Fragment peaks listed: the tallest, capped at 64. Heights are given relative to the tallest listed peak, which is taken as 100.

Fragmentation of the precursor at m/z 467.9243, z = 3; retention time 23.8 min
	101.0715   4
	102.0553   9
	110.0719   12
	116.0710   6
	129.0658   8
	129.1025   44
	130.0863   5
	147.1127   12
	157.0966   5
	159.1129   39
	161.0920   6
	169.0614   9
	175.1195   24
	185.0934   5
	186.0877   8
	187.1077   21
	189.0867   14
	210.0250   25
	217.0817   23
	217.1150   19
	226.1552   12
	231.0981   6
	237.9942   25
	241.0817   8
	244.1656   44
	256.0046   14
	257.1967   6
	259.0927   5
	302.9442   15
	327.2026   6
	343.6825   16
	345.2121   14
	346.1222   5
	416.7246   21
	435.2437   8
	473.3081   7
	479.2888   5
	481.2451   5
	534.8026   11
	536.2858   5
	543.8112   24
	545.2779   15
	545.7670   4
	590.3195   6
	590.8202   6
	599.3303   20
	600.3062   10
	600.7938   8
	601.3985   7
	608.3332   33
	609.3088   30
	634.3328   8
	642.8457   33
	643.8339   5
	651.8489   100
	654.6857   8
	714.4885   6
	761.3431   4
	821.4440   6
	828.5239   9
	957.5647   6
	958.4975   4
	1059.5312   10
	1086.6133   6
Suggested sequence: VSEEENLKKTPK
Confidence: 99%
Competing matches: none found
Modified residues: none
Error: -0.0 ppm
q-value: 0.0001
Source protein: RRP15-like protein (RRP15, Q9Y3B9)
Residues: 10-21
Species: Homo sapiens
Order taken from the database: none
Peak identities: [(102.0553, "immonium E"), (129.1025, "y1-H2O"), (130.0863, "y1-NH3"), (147.1127, "y1"), (159.1129, "a2"), (187.1077, "b2"), (189.0867, "internal SE-CO"), (217.0817, "internal SE"), (226.1552, "y2-H2O"), (231.0981, "internal EE-CO"), (241.0817, "internal EE-H2O"), (244.1656, "y2"), (257.1967, "internal KK"), (259.0927, "internal EE"), (327.2026, "y3-H2O"), (345.2121, "y3"), (346.1222, "internal SEE"), (473.3081, "y4"), (479.2888, "y8++"), (534.8026, "y9-H2O++"), (543.8112, "y9++"), (599.3303, "y10-H2O++"), (601.3985, "y5"), (608.3332, "y10++"), (642.8457, "y11-H2O++"), (651.8489, "y11++"), (714.4885, "y6"), (828.5239, "y7"), (957.5647, "y8"), (1086.6133, "y9")]

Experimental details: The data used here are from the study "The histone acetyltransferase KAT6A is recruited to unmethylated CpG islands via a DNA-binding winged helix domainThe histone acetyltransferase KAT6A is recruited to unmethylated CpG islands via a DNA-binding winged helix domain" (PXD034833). The sample derives from Homo sapiens. Recorded for this sample: strain: HEK293; material: cells; extract: FLAG immunoprecipitation. Proteins were subjected to digestion with trypsin. Spectra from Q Exactive HF, fragmentation method HCD.